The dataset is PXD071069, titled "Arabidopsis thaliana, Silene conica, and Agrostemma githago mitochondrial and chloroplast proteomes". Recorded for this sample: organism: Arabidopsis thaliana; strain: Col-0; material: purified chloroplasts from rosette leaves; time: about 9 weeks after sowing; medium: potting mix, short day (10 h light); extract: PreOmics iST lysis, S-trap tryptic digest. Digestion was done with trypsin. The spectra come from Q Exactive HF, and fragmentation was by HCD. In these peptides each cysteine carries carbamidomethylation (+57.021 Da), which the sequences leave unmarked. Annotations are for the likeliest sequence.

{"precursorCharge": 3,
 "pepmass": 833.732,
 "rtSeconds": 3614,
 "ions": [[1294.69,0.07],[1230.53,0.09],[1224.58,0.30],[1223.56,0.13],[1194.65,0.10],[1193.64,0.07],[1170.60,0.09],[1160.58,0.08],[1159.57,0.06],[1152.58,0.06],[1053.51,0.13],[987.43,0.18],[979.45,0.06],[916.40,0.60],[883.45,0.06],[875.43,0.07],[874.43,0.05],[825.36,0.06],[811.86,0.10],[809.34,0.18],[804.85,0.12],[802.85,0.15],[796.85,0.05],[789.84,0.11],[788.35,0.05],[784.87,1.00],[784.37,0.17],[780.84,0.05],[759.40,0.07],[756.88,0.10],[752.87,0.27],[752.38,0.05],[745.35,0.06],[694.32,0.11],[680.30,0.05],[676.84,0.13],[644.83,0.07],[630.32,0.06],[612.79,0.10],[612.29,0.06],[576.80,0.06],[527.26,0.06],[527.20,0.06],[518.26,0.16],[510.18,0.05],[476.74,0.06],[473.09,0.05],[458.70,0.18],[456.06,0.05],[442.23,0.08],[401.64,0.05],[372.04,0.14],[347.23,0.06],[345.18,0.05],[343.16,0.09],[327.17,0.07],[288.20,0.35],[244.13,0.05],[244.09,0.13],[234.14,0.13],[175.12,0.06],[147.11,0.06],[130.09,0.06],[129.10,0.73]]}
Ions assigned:
y1-H2O 129.10
y1-NH3 130.09
y1 147.11
y2-NH3 244.13
y8^2 458.70
b8 883.45
y8 916.40
y9 987.43
b10-H2O 1053.51
b11-H2O 1152.58
b11 1170.60
y11 1230.53
Hits:
#1 IPTELNSQSTVVNEAPGNEEENK | high, 90%
PTMs: none
Monoisotopic mass: 2498.1773 Da